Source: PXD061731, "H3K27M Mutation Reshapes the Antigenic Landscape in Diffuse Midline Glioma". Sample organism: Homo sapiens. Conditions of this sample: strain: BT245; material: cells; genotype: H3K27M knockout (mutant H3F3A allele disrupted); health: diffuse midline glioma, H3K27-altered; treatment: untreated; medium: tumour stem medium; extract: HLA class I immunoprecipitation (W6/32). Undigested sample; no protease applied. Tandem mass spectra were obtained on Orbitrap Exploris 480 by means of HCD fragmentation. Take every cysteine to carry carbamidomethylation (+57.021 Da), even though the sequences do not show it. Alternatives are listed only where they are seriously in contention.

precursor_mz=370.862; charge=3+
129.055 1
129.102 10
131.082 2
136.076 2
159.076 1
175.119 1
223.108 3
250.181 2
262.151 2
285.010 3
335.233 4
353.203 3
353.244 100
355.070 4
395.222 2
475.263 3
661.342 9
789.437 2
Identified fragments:
131.08 a2
136.08 immonium Y
159.08 b2
175.12 y1
262.15 y2
395.22 y6++
475.26 y4
661.34 y5
789.44 y6
Candidate: ASYKWNVSR, probability 0.99
PTMs: none | Elemental formula: C50H75N15O14 | Calculated mass: 1109.5618 Da | Intensity explained: 16% | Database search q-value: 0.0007 | Species: Homo sapiens | Residues the ladder does not order: A1-S2, N6-V7